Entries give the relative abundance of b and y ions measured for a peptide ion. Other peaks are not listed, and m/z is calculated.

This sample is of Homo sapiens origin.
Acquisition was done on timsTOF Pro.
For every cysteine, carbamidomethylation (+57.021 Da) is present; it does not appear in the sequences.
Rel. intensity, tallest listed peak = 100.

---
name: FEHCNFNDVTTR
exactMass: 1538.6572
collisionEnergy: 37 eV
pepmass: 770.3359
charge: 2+
Mz: [276.167, 377.214, 414.177, 476.283, 574.208, 591.310, 688.251, 705.353, 835.319, 852.421, 949.362, 966.464, 1064.389, 1126.495, 1163.458, 1263.553, 1264.505, 1365.553]
height: [42, 32, 77, 100, 45, 74, 67, 36, 31, 59, 26, 86, 56, 83, 24, 17, 20, 13]
ann: ["y2", "y3", "b3", "y4", "b4", "y5", "b5", "y6", "b6", "y7", "b7", "y8", "b8", "y9", "b9", "y10", "b10", "b11"]

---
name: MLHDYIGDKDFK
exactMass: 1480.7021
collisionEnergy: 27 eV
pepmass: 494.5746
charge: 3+
Mz: [294.181, 355.179, 382.191, 409.208, 473.210, 497.218, 537.258, 537.303, 594.771, 619.296, 652.330, 660.281, 668.306, 709.352, 822.436, 945.413, 985.499, 1100.526, 1237.585]
height: [45, 60, 42, 73, 75, 18, 43, 34, 61, 100, 49, 73, 47, 79, 59, 38, 49, 24, 31]
ann: ["y2", "y6(2+)", "b3", "y3", "b8(2+)", "b4", "b9(2+)", "y4", "b10(2+)", "y10(2+)", "y5", "b5", "b11(2+)", "y6", "y7", "b8", "y8", "y9", "y10"]

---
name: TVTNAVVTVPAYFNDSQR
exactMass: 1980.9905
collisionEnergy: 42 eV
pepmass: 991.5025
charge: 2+
Mz: [390.210, 487.251, 505.237, 586.320, 619.279, 685.388, 766.348, 786.436, 885.504, 929.411, 982.557, 1000.448, 1053.594, 1097.501, 1196.569, 1297.617, 1396.686, 1495.754, 1566.791, 1680.834]
height: [24, 65, 14, 52, 14, 13, 24, 16, 11, 15, 21, 4, 8, 100, 23, 15, 12, 18, 9, 2]
ann: ["y3", "b5", "y4", "b6", "y5", "b7", "y6", "b8", "b9", "y7", "b10", "y8", "b11", "y9", "y10", "y11", "y12", "y13", "y14", "y15"]

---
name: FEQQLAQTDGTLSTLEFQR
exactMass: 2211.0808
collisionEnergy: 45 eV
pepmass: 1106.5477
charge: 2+
Mz: [450.246, 533.235, 579.289, 646.320, 692.373, 717.357, 793.420, 845.415, 880.452, 946.463, 993.536, 1061.490, 1118.511, 1151.605, 1266.632, 1367.680, 1495.739]
height: [82, 73, 48, 94, 47, 68, 55, 45, 48, 45, 74, 60, 48, 53, 37, 100, 62]
ann: ["y3", "b4", "y4", "b5", "y5", "b6", "y6", "b7", "y7", "b8", "y8", "b9", "b10", "y10", "y11", "y12", "y13"]

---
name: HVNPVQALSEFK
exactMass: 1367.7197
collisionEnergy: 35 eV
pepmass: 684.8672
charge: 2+
Mz: [237.135, 294.181, 351.178, 423.224, 510.256, 547.299, 623.340, 675.357, 694.377, 746.394, 822.436, 921.504, 946.510, 1018.557, 1075.553, 1132.600, 1222.621]
height: [65, 84, 100, 33, 54, 74, 90, 46, 81, 99, 83, 82, 21, 32, 30, 40, 65]
ann: ["b2", "y2", "b3", "y3", "y4", "b5", "y5", "b6", "y6", "b7", "y7", "y8", "b9", "y9", "b10", "y10", "b11"]

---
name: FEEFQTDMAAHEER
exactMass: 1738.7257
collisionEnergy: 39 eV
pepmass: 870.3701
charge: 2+
Mz: [277.118, 304.162, 406.161, 433.204, 570.263, 641.300, 681.288, 712.337, 843.378, 958.405, 1059.452, 1099.440, 1170.477, 1187.511, 1334.579, 1436.579]
height: [84, 69, 6, 100, 50, 44, 40, 54, 56, 39, 43, 41, 27, 13, 37, 52]
ann: ["b2", "y2", "b3", "y3", "y4", "y5", "b5", "y6", "y7", "y8", "y9", "b9", "b10", "y10", "y11", "b12"]

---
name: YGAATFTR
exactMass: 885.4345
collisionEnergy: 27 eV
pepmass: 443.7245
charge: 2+
Mz: [221.092, 276.167, 292.129, 423.235, 524.283, 595.320, 666.357, 723.378]
height: [14, 18, 11, 9, 18, 22, 39, 100]
ann: ["b2", "y2", "b3", "y3", "y4", "y5", "y6", "y7"]

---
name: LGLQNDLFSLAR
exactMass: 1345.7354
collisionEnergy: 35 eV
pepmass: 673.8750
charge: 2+
Mz: [284.197, 359.240, 412.255, 446.272, 593.341, 641.325, 706.425, 754.409, 821.452, 935.495, 988.510, 1063.553, 1176.637, 1233.659]
height: [51, 54, 42, 75, 52, 40, 72, 38, 41, 100, 45, 69, 14, 31]
ann: ["b3", "y3", "b4", "y4", "y5", "b6", "y6", "b7", "y7", "y8", "b9", "y9", "y10", "y11"]

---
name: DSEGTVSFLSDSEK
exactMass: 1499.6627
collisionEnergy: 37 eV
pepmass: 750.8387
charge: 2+
Mz: [363.187, 389.130, 478.214, 490.178, 565.246, 589.246, 676.278, 678.330, 825.399, 912.431, 1011.499, 1112.547, 1169.568]
height: [76, 70, 80, 24, 94, 97, 68, 52, 65, 57, 65, 100, 43]
ann: ["y3", "b4", "y4", "b5", "y5", "b6", "b7", "y6", "y7", "y8", "y9", "y10", "y11"]

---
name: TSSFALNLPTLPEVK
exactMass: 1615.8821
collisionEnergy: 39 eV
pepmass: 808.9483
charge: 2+
Mz: [246.181, 276.119, 423.187, 472.277, 494.225, 585.361, 607.309, 686.408, 721.352, 783.461, 834.436, 896.545, 1010.588, 1032.536, 1123.672, 1145.620, 1194.709, 1341.778]
height: [31, 17, 21, 20, 26, 19, 21, 14, 23, 100, 16, 54, 33, 21, 30, 25, 28, 7]
ann: ["y2", "b3", "b4", "y4", "b5", "y5", "b6", "y6", "b7", "y7", "b8", "y8", "y9", "b10", "y10", "b11", "y11", "y12"]

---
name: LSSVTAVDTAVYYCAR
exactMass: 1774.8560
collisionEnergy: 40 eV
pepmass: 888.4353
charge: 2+
Mz: [387.224, 406.187, 569.250, 658.377, 732.313, 773.404, 831.382, 874.452, 902.419, 945.489, 1003.467, 1118.494, 1207.620]
height: [29, 40, 33, 42, 100, 31, 35, 31, 32, 9, 14, 20, 23]
ann: ["b4", "y3", "y4", "b7", "y5", "b8", "y6", "b9", "y7", "b10", "y8", "y9", "b12"]

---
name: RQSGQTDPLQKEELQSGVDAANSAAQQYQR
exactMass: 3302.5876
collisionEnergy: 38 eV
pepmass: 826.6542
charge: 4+
Mz: [303.178, 466.241, 556.278, 594.299, 604.294, 620.326, 658.327, 684.847, 722.358, 773.354, 793.395, 805.910, 847.398, 864.432, 869.940, 913.456, 941.966, 951.464, 991.500, 1120.051, 1136.544, 1323.641]
height: [43, 71, 73, 58, 61, 59, 68, 60, 63, 69, 51, 100, 74, 34, 8, 79, 64, 71, 73, 73, 7, 31]
ann: ["y2", "y3", "b10(2+)", "y4", "y11(2+)", "b11(2+)", "b6", "b12(2+)", "y5", "b7", "y6", "b14(2+)", "y16(2+)", "y7", "b15(2+)", "b16(2+)", "b17(2+)", "y8", "b18(2+)", "b21(2+)", "y10", "y24(2+)"]

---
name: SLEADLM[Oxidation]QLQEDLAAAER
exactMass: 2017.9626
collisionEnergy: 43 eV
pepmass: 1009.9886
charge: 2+
Mz: [304.162, 375.199, 446.236, 516.230, 517.273, 629.314, 630.357, 745.384, 776.349, 874.427, 904.408, 1002.485, 1017.492, 1115.569, 1243.628, 1274.593, 1390.663, 1644.779]
height: [70, 99, 92, 43, 57, 58, 100, 87, 39, 46, 54, 52, 92, 20, 73, 27, 82, 47]
ann: ["y2", "y3", "y4", "b5", "y5", "b6", "y6", "y7", "b7", "y8", "b8", "y9", "b9", "y10", "y11", "b11", "y12", "b15"]

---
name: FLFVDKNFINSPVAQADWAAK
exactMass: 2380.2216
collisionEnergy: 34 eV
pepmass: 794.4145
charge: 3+
Mz: [289.187, 408.228, 475.266, 528.777, 572.293, 590.293, 622.324, 661.330, 750.419, 789.389, 860.426, 959.495, 1056.547, 1118.065, 1143.579, 1517.775]
height: [35, 45, 42, 59, 48, 70, 44, 30, 100, 29, 63, 48, 18, 41, 22, 39]
ann: ["y3", "b3", "y4", "y10(2+)", "y11(2+)", "y5", "b5", "y6", "b6", "y7", "y8", "y9", "y10", "b20(2+)", "y11", "y14"]